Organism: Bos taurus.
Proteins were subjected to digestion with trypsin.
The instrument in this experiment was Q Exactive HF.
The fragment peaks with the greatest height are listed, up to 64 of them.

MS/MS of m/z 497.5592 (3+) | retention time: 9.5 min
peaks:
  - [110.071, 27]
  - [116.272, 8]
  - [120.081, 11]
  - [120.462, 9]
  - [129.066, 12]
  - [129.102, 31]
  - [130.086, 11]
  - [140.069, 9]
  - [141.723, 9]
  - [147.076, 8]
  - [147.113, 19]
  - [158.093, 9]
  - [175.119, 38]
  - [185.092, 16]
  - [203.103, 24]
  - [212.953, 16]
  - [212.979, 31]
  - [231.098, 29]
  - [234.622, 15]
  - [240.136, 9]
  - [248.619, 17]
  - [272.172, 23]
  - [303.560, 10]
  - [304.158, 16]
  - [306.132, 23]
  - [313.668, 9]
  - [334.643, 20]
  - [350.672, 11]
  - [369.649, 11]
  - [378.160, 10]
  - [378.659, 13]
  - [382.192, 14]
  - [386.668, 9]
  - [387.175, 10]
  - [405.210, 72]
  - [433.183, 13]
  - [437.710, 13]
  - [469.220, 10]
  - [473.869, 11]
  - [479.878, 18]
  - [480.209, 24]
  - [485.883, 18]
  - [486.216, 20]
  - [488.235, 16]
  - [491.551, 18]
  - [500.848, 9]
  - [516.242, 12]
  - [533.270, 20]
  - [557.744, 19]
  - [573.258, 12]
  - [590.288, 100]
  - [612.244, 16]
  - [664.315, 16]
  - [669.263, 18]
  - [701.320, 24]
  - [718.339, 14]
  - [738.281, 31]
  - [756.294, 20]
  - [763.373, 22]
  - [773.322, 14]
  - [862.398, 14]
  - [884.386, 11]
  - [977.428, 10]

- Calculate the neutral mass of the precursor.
  Computed: 1489.656 Da. Method: (m/z − 1.00728) × 3.

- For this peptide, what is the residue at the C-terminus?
  Residue: arginine (R).

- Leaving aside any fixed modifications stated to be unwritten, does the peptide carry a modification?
  No modification to report.

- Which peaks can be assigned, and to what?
  - 175.119: y1
- 304.158: y2
- 405.210: y3
- 533.270: y4
- 590.288: y5
- 718.339: y6
- 862.398: y8
- 977.428: y9
- 557.744: y10^2
- 773.322: b7
- 158.093: y1-17
- 516.242: y4-17
- 573.258: y5-17
- 701.320: y6-17
- 350.672: y6-18^2
- 480.209: y9-18^2
- 248.619: b4-18^2
- 612.244: b5-17
- 306.132: b5-18^2
- 669.263: b6-17
- 334.643: b6-18^2
- 756.294: b7-17
- 378.160: b7-18^2
- 491.551: prec-18^3
- 203.103: internal TE-28
- 231.098: internal TE
- 110.071: imm H
- 120.081: imm F

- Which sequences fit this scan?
  #1 QTFHDGSQGQTER	0.99

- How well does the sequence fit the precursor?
  The mass error is +0.8 ppm, as the calculated m/z is 497.5588.

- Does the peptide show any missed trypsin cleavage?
  No, none.

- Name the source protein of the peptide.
  Sialate O-acetylesterase (SIAE, F1N0F2), residues 441 to 453.

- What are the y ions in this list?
  y1, y2, y3, y4, y5, y6, y8, y9 and y10.